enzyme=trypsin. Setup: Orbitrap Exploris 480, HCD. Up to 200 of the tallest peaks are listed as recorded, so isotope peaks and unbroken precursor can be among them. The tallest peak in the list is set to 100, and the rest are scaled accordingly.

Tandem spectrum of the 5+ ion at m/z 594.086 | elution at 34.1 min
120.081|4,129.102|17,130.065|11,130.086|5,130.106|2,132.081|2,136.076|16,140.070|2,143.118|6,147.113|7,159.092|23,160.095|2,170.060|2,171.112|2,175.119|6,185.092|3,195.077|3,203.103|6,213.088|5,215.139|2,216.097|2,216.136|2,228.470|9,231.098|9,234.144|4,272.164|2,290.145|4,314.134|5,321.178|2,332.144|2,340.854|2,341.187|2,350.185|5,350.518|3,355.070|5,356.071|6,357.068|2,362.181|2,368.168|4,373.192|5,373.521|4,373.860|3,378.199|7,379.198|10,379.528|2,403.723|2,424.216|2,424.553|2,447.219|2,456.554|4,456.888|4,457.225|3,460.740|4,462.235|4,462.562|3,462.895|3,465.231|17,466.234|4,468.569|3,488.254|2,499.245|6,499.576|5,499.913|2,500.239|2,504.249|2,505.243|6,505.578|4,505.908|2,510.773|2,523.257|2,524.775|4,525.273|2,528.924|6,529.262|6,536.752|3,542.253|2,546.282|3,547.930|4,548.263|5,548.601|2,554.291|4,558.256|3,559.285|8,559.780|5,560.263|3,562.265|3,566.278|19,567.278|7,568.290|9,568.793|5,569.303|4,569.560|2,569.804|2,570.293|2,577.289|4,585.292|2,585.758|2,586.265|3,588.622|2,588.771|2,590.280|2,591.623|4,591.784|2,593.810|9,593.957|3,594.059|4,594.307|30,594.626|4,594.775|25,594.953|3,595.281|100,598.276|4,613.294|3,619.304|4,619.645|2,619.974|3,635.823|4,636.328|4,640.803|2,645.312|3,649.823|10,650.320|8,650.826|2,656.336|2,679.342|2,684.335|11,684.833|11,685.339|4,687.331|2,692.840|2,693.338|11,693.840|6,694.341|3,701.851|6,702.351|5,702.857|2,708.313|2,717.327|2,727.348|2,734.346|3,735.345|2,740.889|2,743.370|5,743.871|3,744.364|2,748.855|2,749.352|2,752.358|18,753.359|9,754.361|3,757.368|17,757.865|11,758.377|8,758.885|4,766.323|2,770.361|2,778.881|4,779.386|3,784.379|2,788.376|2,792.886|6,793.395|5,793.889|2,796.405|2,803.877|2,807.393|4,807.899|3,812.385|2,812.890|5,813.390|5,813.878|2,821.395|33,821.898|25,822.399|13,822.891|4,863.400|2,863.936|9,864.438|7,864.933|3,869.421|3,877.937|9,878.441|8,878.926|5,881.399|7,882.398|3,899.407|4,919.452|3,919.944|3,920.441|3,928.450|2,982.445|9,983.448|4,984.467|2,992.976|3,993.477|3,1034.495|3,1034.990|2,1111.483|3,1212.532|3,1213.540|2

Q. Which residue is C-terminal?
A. Residue: lysine (K).

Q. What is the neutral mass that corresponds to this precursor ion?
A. The value is 2965.394 Da, the product of (m/z − 1.00728) and 5.

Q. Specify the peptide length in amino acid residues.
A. Peptide length = 26 residues.

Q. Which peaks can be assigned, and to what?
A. 147.113: y1; 234.144: y2; 321.178: y3; 378.199: y4; 465.231: y5; 566.278: y6; 752.358: y7; 881.399: y8; 982.445: y9; 1111.483: y10; 1212.532: y11; 727.348: y14^2; 403.723: b6^2; 460.740: b7^2; 524.775: b8^2; 350.185: b8^3; 568.290: b9^2; 379.198: b9^3; 649.823: b10^2; 693.338: b11^2; 462.562: b11^3; 757.368: b12^2; 505.243: b12^3; 792.886: b13^2; 528.924: b13^3; 821.395: b14^2; 547.930: b14^3; 877.937: b15^2; 928.450: b16^2; 619.304: b16^3; 992.976: b17^2; 129.102: y1-18; 130.086: y1-17; 216.136: y2-18; 447.219: y5-18; 548.263: y6-18; 734.346: y7-18; 368.168: y7-17^2; 863.400: y8-18; 559.285: b9-18^2; 684.335: b11-18^2; 748.855: b12-17^2; 784.379: b13-17^2; 812.385: b14-18^2; 812.890: b14-17^2; 869.421: b15-17^2; 919.452: b16-18^2; 984.467: b17-17^2; 1034.495: b18-18^2; 143.118: internal GI-28; 171.112: internal GI; 203.103: internal TE-28; 213.088: internal TE-18; 215.139: internal IT; 216.097: internal QS; 231.098: internal TE; 314.134: internal TET-18; 332.144: internal TET; 136.076: immonium Y; 159.092: immonium W; 130.106: y1-18 13C; 160.095: immonium W 13C; 350.518: b8^3 13C; 462.895: b11^3 13C; 466.234: y5 13C; 505.578: b12^3 13C; 505.908: b12^3 13C2; 525.273: b8^2 13C; 529.262: b13^3 13C; 567.278: y6 13C; 568.793: b9^2 13C; 650.320: b10^2 13C; 650.826: b10^2 13C2; 684.833: b11-18^2 13C; 685.339: b11-18^2 13C2; 693.840: b11^2 13C; 694.341: b11^2 13C2; 735.345: y7-18 13C; 749.352: b12-17^2 13C; 753.359: y7 13C; 754.361: y7 13C2; 757.865: b12^2 13C; 813.390: b14-17^2 13C; 821.898: b14^2 13C; 822.399: b14^2 13C2; 878.441: b15^2 13C; 882.398: y8 13C; 983.448: y9 13C; 993.477: b17^2 13C; 1034.990: b18-18^2 13C; 1213.540: y11 13C

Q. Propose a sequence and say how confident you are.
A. {"QRRVEHNQSYSQAGITETEWTSGSSK": 0.99}

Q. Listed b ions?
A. b6, b7, b8, b9, b10, b11, b12, b13, b14, b15, b16 and b17.

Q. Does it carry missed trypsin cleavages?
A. 2; cleavage was missed after R2 and R3.

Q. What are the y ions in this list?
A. y1, y2, y3, y4, y5, y6, y7, y8, y9, y10, y11 and y14.

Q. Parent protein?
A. Lamina-associated polypeptide 2, isoforms beta/gamma (TMPO, P42167), residues 214 to 239.